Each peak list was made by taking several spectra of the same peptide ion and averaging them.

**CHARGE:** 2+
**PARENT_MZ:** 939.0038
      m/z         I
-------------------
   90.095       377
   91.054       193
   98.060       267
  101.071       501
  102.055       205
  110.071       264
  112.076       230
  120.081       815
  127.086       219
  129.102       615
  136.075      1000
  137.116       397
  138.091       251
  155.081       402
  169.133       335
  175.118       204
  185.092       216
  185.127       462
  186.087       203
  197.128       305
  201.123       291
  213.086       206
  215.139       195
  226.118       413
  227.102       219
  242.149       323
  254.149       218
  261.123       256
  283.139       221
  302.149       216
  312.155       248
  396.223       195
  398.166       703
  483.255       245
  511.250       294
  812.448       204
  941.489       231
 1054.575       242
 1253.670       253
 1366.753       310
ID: DPQGIIQAIEVTAEGIGR[Label:13C(6)15N(4)]
Confidence: 0.99
Theoretical neutral mass: 1875.9930 Da; Share of listed intensity explained: 37%; Source protein: Alkyl hydroperoxide reductase C (ahpC, P0AE08); Location: 126-143
Assignments:
mz,ion
101.07,imm. Q
102.06,imm. E
185.09,a2
185.13,y1
213.09,b2
242.15,y2
283.14,int PQG
396.22,int PQGI
398.17,b4
483.26,a5
511.25,b5
812.45,y8
941.49,y9
1054.58,y10
1253.67,y12
1366.75,y13

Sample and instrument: The sample was sourced from Escherichia coli. Tandem mass spectra were obtained by HCD.